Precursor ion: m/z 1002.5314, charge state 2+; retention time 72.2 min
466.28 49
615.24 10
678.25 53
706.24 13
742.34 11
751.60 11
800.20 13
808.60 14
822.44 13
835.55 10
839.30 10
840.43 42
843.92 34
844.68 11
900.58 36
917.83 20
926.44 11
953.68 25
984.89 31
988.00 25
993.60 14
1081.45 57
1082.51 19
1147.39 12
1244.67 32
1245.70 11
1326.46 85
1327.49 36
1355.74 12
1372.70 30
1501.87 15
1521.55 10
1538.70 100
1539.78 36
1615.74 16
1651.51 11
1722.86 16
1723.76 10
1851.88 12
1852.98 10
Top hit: GFLANEQYGALR[Label:13C(6)]PDLAEK[Label:13C(6)], probability 99%
Elemental formula: C77[13C]12H138N24O28 | Monoisotopic mass: 2003.0515 Da | Precursor error: -1.6 ppm | Intensity explained: 72% | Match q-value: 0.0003 | Precursor neutral mass: 2003.048 Da | Residues whose order the peaks leave open: G1-F2, G9-A10, P13-D14, L15-A16
Fragment annotation: 1538.70 b(14), 1081.45 y(10), 678.25 y(6), 466.28 y(4), 840.43 y(7), 900.58 y(16)^2, 1539.78 b(14) iso1, 843.92 y(15)^2, 1244.67 y(11), 1372.70 y(12), 953.68 y(8), 1082.51 y(10) iso1, 1615.74 y(14), 1722.86 b(16), 1501.87 y(13), 993.60 precursor-H2O^2, 808.60 y(14)^2, 822.44 y(7)-H2O, 1147.39 b(11)-NH3, 1851.88 b(17), 1355.74 y(12)-NH3, 926.44 b(17)^2, 751.60 y(13)^2, 742.34 b(7)-H2O, 1245.70 y(11) iso1, 1723.76 b(16) iso1, 1852.98 b(17) iso1, 615.24 b(6)-NH3

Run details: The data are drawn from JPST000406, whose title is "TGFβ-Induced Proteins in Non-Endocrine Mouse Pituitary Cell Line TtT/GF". This sample is of Mus musculus origin. Sample details: strain: TtT/GF; material: cultured cells; silac mix: vehicle (light) and TGFβ (heavy); fraction: fraction 5. The protein sample was treated with trypsin for digestion. The data come from LTQ Orbitrap. The fragment scans are low resolution (about ±0.5 m/z).